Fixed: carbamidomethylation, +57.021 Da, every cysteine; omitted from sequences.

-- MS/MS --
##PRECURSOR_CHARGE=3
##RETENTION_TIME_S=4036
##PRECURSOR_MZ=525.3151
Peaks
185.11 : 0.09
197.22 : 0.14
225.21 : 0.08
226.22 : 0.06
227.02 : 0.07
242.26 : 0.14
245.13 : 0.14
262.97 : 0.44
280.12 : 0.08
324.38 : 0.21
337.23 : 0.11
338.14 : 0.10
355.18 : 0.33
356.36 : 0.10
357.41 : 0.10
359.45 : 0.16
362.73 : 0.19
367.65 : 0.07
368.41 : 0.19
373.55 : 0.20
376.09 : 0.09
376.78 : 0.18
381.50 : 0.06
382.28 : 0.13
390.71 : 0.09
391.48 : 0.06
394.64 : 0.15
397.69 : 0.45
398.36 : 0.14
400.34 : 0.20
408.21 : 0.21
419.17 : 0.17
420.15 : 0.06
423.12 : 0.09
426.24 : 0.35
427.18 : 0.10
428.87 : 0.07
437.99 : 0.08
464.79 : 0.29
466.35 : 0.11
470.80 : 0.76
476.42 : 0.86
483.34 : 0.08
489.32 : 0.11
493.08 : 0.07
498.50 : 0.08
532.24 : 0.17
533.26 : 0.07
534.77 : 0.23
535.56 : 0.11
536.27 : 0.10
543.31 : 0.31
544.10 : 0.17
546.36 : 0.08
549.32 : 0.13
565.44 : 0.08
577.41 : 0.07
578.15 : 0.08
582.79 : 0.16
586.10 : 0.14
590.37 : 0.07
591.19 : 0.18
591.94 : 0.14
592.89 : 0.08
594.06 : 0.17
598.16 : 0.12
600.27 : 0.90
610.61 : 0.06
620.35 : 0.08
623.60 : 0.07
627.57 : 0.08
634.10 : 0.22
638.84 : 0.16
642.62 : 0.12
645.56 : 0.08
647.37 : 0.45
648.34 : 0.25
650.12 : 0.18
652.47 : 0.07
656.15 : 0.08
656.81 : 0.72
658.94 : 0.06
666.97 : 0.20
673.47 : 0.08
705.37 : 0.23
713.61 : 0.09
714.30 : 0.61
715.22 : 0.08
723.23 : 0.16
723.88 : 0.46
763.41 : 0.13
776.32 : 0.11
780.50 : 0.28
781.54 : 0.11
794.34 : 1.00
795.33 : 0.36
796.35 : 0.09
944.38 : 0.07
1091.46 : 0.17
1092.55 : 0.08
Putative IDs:
  KIIKPTVPAHLLDE [0.99]
Modified residues: none | Elemental formula: C73H124N18O20 | Monoisotopic mass: 1572.9239 Da | Error: -0.3 ppm | Cleavages seen: 9 of 13 | Observed mass: 1572.923 Da | Residues the ladder does not order: P5-V7, P8-H10
Fragment assignments: 262.97 is y2, 376.09 is y3, 489.32 is y4, 794.34 is y7, 397.69 is y7 2+, 1091.46 is y10, 546.36 is y10 2+, 610.61 is y11 2+, 666.97 is y12 2+, 723.88 is y13 2+, 355.18 is b3, 483.34 is b4, 780.50 is b7, 390.71 is b7 2+, 543.31 is b10 2+, 600.27 is b11 2+, 656.81 is b12 2+, 714.30 is b13 2+, 476.42 is b13 3+, 225.21 is b2-NH3, 337.23 is b3-H2O, 647.37 is b12-H2O 2+, 242.26 is b2 or b4 2+, 356.36 is b3 isotope, 781.54 is b7 isotope, 795.33 is y7 isotope, 1092.55 is y10 isotope

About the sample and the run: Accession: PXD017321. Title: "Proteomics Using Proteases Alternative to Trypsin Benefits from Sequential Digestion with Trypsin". The material is from Schizosaccharomyces pombe OY26. Recorded for this sample: strain: oy26; material: whole cell lysate; extract: in-gel digest with GluC. The digest was prepared with Glu-C. Setup: LTQ Orbitrap Elite, CID. Low-resolution MS/MS; allow 0.5 m/z on fragment masses.